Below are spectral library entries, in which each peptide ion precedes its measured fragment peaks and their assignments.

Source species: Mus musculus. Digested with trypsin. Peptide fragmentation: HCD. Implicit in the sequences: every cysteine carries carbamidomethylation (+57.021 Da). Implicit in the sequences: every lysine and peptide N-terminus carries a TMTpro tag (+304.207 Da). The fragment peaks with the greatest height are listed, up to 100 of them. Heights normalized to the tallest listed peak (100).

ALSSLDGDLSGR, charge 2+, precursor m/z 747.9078
136.076: 77.0
156.077: 9.3
158.092: 9.1 = y1-NH3
166.053: 8.7
175.119: 17.1 = y1
181.061: 6.3
198.088: 9.2
215.114: 7.1 = y2-NH3
217.118: 26.9
221.103: 9.2
226.119: 8.5
230.170: 16.5
232.177: 10.3
239.114: 36.4
260.139: 6.8
262.086: 10.9
301.129: 11.5
303.112: 33.3
305.215: 18.8 = cleaved tag
319.173: 8.8 = y3
358.150: 7.0
376.251: 26.3 = b1
404.283: 24.6
416.718: 8.0
418.299: 24.4
432.257: 70.4 = y4
451.320: 65.3
459.199: 6.4
477.247: 6.5
481.241: 11.2
481.740: 17.5
489.336: 19.8 = b2
516.757: 12.8
517.259: 32.8
541.268: 6.4
542.821: 6.2
543.322: 16.8
547.341: 15.1
567.347: 16.5
576.367: 10.7 = b3
592.854: 6.2
604.305: 87.2 = y6
607.789: 9.4
614.383: 100.0
651.349: 9.7
663.400: 12.2 = b4
665.348: 7.9
668.396: 7.1
676.385: 16.0
686.260: 6.3
696.389: 50.8
706.862: 7.0
715.867: 58.7
719.333: 7.6 = y7
727.464: 23.7
737.862: 11.9
738.908: 10.7 = p-H2O^2+
762.430: 7.8
767.426: 8.3
772.414: 6.2
781.476: 9.6
790.426: 55.0
795.452: 15.2
798.505: 18.6
809.474: 51.6
891.509: 30.8 = b6
913.530: 6.9
919.443: 10.1 = y9
925.497: 15.5
935.477: 7.7
946.569: 13.8
947.575: 17.7
953.490: 32.1
972.536: 23.4
1006.478: 14.7 = y10
1027.573: 8.5
1029.557: 66.7
1033.511: 7.0
1041.004: 14.3
1042.003: 15.9
1063.559: 26.3 = b8
1067.532: 10.4
1068.537: 11.2
1119.567: 14.9 = y11
1146.599: 6.0
1164.626: 29.6
1190.609: 7.6
1192.620: 49.9
1214.565: 6.2
1265.648: 7.2
1317.656: 8.5
1332.675: 13.4
1333.673: 54.7
1334.676: 81.3
1335.545: 7.9
1337.685: 41.6
1338.688: 46.6
1339.562: 8.0
1339.685: 54.2
1340.558: 15.2
Estimated confidence: 99%

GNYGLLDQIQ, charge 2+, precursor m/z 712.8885
120.081: 6.2
136.076: 8.9 = Y immonium
147.076: 37.5 = y1
156.077: 1.6
159.092: 2.8
171.076: 1.3
175.119: 1.9
183.149: 2.1
196.144: 2.0
197.128: 1.8
198.123: 1.9
199.180: 1.3
201.123: 2.2 = internal-LD-CO
211.144: 1.8
214.155: 2.8
216.098: 1.0 = internal-DQ-CO
225.124: 1.3
226.082: 1.7
227.066: 1.6
227.102: 1.3
229.118: 9.6 = internal-LD
230.170: 3.7
232.177: 1.4
235.119: 2.0
242.150: 1.8 = y2-H2O
243.134: 1.6 = y2-NH3
244.093: 16.3 = internal-DQ
246.145: 2.1
258.108: 1.2
260.160: 17.9 = y2
277.118: 1.8
284.197: 1.3 = internal-GLL
305.215: 3.0 = cleaved tag
306.175: 1.2
312.155: 2.7
320.175: 1.8
321.208: 1.6
323.225: 1.4
339.167: 2.1
340.150: 1.4
342.202: 2.6 = internal-LLD
348.686: 11.9
357.177: 10.1 = internal-LDQ
362.235: 2.1 = b1
370.208: 2.0 = y3-H2O
388.219: 1.0 = y3
388.288: 1.9
399.223: 1.9 = internal-GLLD
405.228: 6.5
407.229: 1.9
418.298: 2.8
433.274: 1.0
434.275: 1.0
451.321: 10.2
461.770: 2.3
468.209: 1.3
476.279: 11.6 = b2
509.224: 1.0
514.770: 1.4
548.373: 6.3
562.286: 1.3
582.359: 1.0
611.346: 3.4 = a3
614.382: 1.4
634.329: 1.0
639.342: 13.9 = b3
639.855: 2.6
662.872: 2.8
679.339: 1.2 = b4-NH3
696.364: 68.8 = b4
702.325: 1.1
761.449: 1.2
762.446: 1.7
781.453: 13.4 = a5
782.482: 1.0
789.444: 2.1
790.445: 5.6
791.449: 6.2
792.420: 2.1 = b5-NH3
808.449: 2.2
809.448: 100.0 = b5
809.516: 1.9
894.534: 2.7 = a6
918.512: 1.7
922.532: 19.5 = b6
939.559: 1.7
1001.578: 2.0
1020.530: 1.1 = b7-NH3
1037.558: 35.8 = b7
1054.585: 5.9
1137.626: 4.8 = a8
1144.605: 1.5
1147.609: 1.1 = b8-H2O
1165.617: 31.2 = b8
1232.704: 1.1
1234.719: 1.1
1250.707: 1.1 = a9
1264.644: 1.6
1268.659: 1.1
1278.699: 5.5 = b9
Estimated confidence: 99%